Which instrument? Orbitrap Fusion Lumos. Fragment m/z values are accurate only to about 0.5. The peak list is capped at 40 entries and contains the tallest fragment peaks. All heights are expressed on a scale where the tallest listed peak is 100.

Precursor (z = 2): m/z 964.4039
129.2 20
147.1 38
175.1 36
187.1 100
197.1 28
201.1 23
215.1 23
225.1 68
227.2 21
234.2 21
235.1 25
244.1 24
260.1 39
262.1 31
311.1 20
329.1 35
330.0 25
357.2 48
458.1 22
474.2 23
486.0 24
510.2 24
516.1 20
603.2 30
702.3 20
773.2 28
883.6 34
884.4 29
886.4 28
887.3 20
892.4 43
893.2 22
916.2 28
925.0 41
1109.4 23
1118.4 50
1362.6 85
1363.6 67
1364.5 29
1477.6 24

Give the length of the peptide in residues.
16 residues.

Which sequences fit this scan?
* HS[+79.9663]M[+15.9949]NPFCEIAVEEAVR (confidence 0.99)

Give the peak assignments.
175.1 = y1, 474.2 = y4, 603.2 = y5, 702.3 = y6, 773.2 = y7, 886.4 = y8, 1118.4 = y10, 1362.6 = y12, 887.3 = y8 iso1, 1363.6 = y12 iso1

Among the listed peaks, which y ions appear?
y1, y4, y5, y6, y7, y8, y10 and y12.

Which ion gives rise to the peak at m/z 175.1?
That's y1 at m/z 175.1, in other words the last residue (R), charge 1+.